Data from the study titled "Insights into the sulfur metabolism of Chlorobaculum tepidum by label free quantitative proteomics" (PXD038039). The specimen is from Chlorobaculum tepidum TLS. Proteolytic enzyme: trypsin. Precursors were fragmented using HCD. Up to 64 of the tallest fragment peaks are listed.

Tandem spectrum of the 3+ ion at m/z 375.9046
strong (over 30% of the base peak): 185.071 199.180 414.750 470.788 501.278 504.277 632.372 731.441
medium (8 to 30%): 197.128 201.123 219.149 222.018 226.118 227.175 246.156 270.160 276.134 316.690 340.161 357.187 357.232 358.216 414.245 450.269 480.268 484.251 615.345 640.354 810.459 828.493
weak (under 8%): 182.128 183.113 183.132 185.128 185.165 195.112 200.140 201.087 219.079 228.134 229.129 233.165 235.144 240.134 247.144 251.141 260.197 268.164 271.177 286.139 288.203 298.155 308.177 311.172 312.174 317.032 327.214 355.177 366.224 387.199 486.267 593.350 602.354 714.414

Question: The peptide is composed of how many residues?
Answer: The peptide has 10 residues.

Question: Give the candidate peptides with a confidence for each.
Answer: LIAPVKESLR 99%

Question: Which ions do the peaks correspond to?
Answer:
288.203	y2
504.277	y4
632.372	y5
316.690	y5++
731.441	y6
366.224	y6++
828.493	y7
414.750	y7++
450.269	y8++
227.175	b2
271.177	y2-NH3
486.267	y4-H2O
615.345	y5-NH3
308.177	y5-NH3++
714.414	y6-NH3
199.180	a2
183.113	SL-H2O internal
185.128	IA internal
197.128	PV internal
201.123	SL internal
268.164	APV internal

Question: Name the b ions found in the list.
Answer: b2.

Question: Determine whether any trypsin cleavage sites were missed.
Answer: It contains 1, located after K6.

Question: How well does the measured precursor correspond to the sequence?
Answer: The expected m/z is 375.9045, making the error +0.2 ppm.